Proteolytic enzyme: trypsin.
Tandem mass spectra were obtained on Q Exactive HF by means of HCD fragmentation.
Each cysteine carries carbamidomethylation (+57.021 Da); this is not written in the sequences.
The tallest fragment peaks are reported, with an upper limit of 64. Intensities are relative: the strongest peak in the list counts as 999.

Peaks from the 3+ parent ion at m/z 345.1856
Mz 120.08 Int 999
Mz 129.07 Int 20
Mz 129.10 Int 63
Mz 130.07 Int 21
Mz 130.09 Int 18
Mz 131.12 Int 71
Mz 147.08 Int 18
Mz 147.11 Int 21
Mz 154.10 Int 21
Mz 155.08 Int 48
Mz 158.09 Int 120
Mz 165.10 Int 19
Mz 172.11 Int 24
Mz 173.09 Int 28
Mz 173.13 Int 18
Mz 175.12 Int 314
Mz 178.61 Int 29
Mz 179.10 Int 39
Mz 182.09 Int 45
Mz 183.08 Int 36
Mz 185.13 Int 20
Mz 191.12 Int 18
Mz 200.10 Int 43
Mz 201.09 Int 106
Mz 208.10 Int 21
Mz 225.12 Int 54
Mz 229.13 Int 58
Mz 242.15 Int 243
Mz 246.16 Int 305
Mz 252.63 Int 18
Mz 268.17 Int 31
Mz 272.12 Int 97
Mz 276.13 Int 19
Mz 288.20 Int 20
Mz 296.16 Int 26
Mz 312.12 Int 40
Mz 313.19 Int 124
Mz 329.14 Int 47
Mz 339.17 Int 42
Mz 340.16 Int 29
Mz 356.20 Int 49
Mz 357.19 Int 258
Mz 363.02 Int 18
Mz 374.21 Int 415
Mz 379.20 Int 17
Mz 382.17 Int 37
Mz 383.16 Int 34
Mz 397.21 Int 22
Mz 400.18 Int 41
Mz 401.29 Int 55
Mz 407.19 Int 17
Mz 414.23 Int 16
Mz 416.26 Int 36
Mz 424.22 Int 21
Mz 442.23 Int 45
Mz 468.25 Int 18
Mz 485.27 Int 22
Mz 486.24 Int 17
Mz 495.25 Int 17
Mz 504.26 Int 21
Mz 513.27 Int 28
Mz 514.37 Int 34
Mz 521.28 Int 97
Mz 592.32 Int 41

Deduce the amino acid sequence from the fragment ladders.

For the precursor at m/z 345.1856 in charge state 3+, the neutral mass is 1032.535 Da.

The y ladder begins at 19.018 (water plus a proton) and is read from the C-terminus:
y1 175.12: +156.10 = R
y2 246.16: +71.04 = A
y3 374.21: +128.05 = Q
y4 521.28: +147.07 = F
y5 592.32: +71.04 = A
The gap from the last y ion to the whole peptide (MH+) is 441.22, which corresponds to a stretch of undetermined residues

Series: b; read from: N-terminus; start: a proton (1.007):
b2 242.15: +241.14 = possibly L/I + Q
b3 313.19: +71.04 = A
b4 442.23: +129.04 = E
b5 513.27: +71.04 = A

Partial sequence: [gap 241.14]AEAFQAR.

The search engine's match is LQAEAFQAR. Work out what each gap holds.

241.14: LQ, 241.143 by calculation
Total: 1032.535 Da calculated, 1032.535 Da from the precursor.

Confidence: very high, 99%
Peaks accounted for:
- immonium F, 120.08
- y1-17, 158.09
- internal QA-28, 172.11
- internal AE-28, 173.09
- y1, 175.12
- y3-17^2+, 179.10
- internal AE-18, 183.08
- internal QA, 200.10
- internal AE, 201.09
- b2-17, 225.12
- y2-17, 229.13
- b2, 242.15
- y2, 246.16
- y4-17^2+, 252.63
- internal AEA, 272.12
- internal FQ, 276.13
- b3-17, 296.16
- b3, 313.19
- internal QAE, 329.14
- y3-18, 356.20
- y3-17, 357.19
- y3, 374.21
- internal QAEA, 400.18
- a4, 414.23
- b4-18, 424.22
- b4, 442.23
- a5, 485.27
- b5-18, 495.25
- y4-17, 504.26
- b5, 513.27
- y4, 521.28
- y5, 592.32